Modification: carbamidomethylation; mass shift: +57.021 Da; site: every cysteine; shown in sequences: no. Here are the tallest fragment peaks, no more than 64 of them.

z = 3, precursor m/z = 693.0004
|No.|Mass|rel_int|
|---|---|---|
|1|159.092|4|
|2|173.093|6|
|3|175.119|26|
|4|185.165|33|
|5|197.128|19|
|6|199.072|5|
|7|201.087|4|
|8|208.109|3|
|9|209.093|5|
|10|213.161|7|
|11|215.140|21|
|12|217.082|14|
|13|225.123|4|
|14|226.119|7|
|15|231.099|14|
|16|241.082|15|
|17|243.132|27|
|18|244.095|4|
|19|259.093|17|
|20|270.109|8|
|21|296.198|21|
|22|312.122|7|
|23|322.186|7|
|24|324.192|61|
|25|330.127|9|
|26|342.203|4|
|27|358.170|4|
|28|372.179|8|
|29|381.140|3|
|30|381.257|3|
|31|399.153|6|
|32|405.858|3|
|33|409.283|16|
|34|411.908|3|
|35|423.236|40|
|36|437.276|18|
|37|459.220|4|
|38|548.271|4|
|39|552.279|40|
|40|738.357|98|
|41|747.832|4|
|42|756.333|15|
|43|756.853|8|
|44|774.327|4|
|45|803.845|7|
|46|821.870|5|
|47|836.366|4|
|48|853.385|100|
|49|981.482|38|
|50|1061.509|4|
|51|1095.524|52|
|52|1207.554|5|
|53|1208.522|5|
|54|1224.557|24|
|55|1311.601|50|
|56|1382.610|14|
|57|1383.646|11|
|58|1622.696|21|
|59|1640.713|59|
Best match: (pyro)-QIVIEEASENKDWETFR
Chance of being right: 99%
Close rivals: -
Chemical formula: C92H137N23O32
Share of listed intensity explained: 89%
Bonds covered: 14 of 16
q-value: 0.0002
Residues the ladder does not order: Q1-I2, E6-A7
Identified fragments:
| m/z | ion |
|---|---|
| 175.12 | y1 +R |
| 322.19 | y2 +F |
| 423.24 | y3 +T |
| 552.28 | y4 +E |
| 738.36 | y5 +W |
| 853.39 | y6 +D |
| 981.48 | y7 +K |
| 1095.52 | y8 +N |
| 548.27 | y8²⁺ |
| 1224.56 | y9 +E |
| 1311.60 | y10 +S |
| 756.33 | y12²⁺ +EA |
| 1640.71 | y13 +E |
| 225.12 | b2 +(pyro)-QI |
| 324.19 | b3 +V |
| 437.28 | b4 +I |
| 836.37 | y6-NH3 |
| 1207.55 | y9-NH3 |
| 747.83 | y12-NH3²⁺ |
| 1622.70 | y13-H2O |
| 197.13 | a2 |
| 296.20 | a3 |
| 409.28 | a4 |
| 173.09 | EA-CO internal |
| 185.17 | IV-CO internal |
| 199.07 | SE-H2O internal |
| 201.09 | EA internal |
| 213.16 | IV internal |
| 215.14 | IE-CO internal |
| 217.08 | SE internal |
| 231.10 | ET internal |
| 241.08 | EE-H2O internal |
| 243.13 | IE internal |
| 244.10 | EN internal |
| 259.09 | EE internal |
| 342.20 | VIE internal |
| 358.17 | NKD internal |
| 372.18 | IEE internal |
| 459.22 | SENK internal |
| 159.09 | imm W |

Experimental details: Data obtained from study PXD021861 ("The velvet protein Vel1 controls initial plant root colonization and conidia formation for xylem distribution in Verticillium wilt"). This one is from Verticillium dahliae JR2. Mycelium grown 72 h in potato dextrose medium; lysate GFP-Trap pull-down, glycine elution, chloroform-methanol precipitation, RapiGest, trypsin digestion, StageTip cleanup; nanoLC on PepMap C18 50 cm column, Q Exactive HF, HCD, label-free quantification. Recorded for this sample: strain: JR2; material: mycelium; medium: potato dextrose medium; time: 72 h growth; extract: GFP-Trap affinity pull-down. The digest was prepared with trypsin. Analysis was carried out on Q Exactive HF. The peak lists were processed by MaxQuant, which moves fragments of known charge to their 1+ m/z.